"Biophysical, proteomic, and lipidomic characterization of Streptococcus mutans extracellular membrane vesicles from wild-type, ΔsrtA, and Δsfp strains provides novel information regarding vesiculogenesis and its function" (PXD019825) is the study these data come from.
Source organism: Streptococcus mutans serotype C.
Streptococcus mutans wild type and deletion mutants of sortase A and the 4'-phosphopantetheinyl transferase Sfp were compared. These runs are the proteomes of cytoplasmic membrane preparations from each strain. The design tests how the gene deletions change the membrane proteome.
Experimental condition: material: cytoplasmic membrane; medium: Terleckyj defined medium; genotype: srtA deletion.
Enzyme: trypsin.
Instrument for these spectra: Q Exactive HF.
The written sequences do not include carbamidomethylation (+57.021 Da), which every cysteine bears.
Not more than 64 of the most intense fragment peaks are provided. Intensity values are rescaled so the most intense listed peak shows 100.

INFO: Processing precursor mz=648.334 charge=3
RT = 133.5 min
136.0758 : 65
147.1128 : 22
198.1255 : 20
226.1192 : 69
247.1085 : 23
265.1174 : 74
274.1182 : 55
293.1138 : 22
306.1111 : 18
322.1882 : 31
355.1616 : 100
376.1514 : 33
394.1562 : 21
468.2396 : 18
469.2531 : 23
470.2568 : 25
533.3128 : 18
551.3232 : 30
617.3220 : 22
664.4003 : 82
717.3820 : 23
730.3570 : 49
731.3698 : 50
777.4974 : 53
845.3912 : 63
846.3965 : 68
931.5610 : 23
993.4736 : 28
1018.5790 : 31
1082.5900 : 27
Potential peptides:
  EYTPQEISAM[+15.9949]ILQYLK (fairly confident)
PTMs: oxidation on M10
Monoisotopic mass: 1941.9758 Da
Protein: Chaperone protein DnaK (dnaK, O06942)
Protein positions: 83-98
Organism: Streptococcus mutans
Measured neutral mass: 1941.980 Da
Ion assignments:
mz,ion
136.0758,Imm-Y
147.1128,y1
265.1174,a2
293.1138,b2
306.1111,internal SAM[+15.9949]
355.1616,internal PQE
376.1514,b3-H2O
394.1562,b3
551.3232,y4
664.4003,y5
777.4974,y6
931.5610,y8-CH4SO
1082.5900,y9